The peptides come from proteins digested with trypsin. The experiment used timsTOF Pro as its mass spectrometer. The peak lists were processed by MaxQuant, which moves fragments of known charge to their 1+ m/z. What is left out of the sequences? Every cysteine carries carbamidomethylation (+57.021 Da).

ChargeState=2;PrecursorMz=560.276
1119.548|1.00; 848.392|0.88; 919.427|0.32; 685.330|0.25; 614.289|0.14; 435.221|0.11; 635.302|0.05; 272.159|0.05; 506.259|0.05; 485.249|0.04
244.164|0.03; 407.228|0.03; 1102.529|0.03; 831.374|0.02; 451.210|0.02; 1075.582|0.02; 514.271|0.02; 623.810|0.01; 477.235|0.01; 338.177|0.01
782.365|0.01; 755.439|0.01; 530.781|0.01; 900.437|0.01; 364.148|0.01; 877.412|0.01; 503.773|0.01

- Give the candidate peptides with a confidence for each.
  K[Lactyl]AYAEFYR
Est. probability: 90%
Alternative assignments: none in contention

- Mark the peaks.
  precursor at 1119.55; y6 at 848.39; y7 at 919.43; y5 at 685.33; y4 at 614.29; b3 at 435.22; b5 at 635.30; b2 at 272.16; b4 at 506.26; y3 at 485.25; a2 at 244.16; a3 at 407.23; y7-H2O^2+ at 451.21; y2 at 338.18; b6 at 782.37; int YAE at 364.15